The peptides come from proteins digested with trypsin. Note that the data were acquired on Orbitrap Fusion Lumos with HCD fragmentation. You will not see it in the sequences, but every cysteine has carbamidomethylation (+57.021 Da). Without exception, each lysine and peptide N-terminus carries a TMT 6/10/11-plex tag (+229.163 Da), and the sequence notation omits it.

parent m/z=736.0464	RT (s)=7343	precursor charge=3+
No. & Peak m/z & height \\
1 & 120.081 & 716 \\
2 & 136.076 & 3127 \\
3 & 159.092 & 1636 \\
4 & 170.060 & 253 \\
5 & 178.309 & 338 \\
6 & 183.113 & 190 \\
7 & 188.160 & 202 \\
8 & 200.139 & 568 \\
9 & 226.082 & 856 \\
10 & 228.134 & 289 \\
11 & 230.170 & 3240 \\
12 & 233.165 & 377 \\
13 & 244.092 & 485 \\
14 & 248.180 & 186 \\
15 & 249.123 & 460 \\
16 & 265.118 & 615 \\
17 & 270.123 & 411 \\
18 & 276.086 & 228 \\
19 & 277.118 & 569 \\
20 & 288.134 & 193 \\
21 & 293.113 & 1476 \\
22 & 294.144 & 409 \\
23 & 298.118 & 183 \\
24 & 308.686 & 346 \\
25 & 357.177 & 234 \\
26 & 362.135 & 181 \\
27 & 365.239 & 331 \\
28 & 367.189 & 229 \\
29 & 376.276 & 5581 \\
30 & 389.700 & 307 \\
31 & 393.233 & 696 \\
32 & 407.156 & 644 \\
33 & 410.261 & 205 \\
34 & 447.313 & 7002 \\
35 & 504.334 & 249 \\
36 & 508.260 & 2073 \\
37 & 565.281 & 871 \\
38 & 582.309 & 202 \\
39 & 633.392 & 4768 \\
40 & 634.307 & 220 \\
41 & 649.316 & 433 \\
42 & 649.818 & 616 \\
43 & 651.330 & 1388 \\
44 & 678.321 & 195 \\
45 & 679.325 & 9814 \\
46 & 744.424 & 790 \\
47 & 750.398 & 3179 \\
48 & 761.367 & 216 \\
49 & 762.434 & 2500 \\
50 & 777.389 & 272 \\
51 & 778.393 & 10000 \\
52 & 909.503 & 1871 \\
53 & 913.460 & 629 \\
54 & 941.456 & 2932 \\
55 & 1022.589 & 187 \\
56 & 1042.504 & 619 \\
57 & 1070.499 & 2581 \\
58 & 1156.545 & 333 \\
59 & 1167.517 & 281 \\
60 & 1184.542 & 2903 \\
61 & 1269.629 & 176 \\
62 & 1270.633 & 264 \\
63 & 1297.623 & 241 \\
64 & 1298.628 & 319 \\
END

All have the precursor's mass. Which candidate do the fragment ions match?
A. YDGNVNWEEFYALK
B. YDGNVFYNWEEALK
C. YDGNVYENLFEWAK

C, YDGNVYENLFEWAK. Matched b and y ions stand at 6 for A, 6 for B and 15 for C.

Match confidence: 0.99
Interpreted peaks: b5 778.39; b4 679.33; y2 447.31; y1 376.28; y3 633.39; cleaved tag 230.17; a5 750.40; imm Y 136.08; b6 941.46; b8 1184.54; b7 1070.50; y4 762.43; b2 508.26; y5 909.50; imm W 159.09; internal-YE 293.11; a4 651.33; b3 565.28; internal-EN-H2O 226.08; y4-H2O 744.42; imm F 120.08; b1 393.23; internal-YEN 407.16; a6 913.46; a7 1042.50; internal-YE-CO 265.12; internal-FE 277.12; internal-NL-CO 200.14; internal-EN 244.09; internal-FE-CO 249.12; y3-NH3^2+ 308.69; a8 1156.55; a1 365.24; b9 isotope 1298.63; internal-NL 228.13; b8-NH3 1167.52; a9 isotope 1270.63; b9 1297.62; internal-ENL 357.18; b5-NH3 761.37; y6 1022.59; a9 1269.63